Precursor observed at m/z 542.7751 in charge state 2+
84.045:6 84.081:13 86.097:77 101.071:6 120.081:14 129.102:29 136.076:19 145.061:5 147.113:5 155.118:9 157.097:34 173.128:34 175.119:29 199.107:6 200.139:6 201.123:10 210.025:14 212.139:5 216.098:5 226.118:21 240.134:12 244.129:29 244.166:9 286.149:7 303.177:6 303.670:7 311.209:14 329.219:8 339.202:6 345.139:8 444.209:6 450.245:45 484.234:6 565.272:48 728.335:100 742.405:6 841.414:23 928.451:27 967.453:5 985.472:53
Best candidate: VGSLYDFQR - 99%
Modifications: none | Error: +0.7 ppm | Explained intensity: 83% | Backbone bonds with an ion: 8 of 8 | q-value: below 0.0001 | Neutral mass: 1083.536 Da | Order taken from the database: none
Annotation:
- 728.335: y(5)
- 86.097: immonium L/I
- 985.472: y(8)
- 565.272: y(4)
- 450.245: y(3)
- 157.097: b(2)
- 173.128: int SL-CO
- 175.119: y(1)
- 129.102: a(2)
- 244.129: b(3)
- 928.451: y(7)
- 841.414: y(6)
- 226.118: b(3)-H2O
- 136.076: immonium Y
- 120.081: immonium F
- 201.123: int SL
- 286.149: y(2)-NH3
- 84.045: immonium Q-NH3
- 339.202: b(4)-H2O
- 484.234: y(8)-H2O^2+
- 303.177: y(2)
- 101.071: immonium Q
- 145.061: int GS
- 967.453: y(8)-H2O

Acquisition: The sample analysed here came from Burkholderia sp. H5.7(2011). Sample details: strain: SRS-46; genome: SAMN08567954; material: cells; treatment: uranyl nitrate; dose: 1000 µM uranium; time: 1 day; medium: 4 M medium with 0.04% yeast extract. The proteins underwent trypsin digestion. The measurements were made on Q Exactive.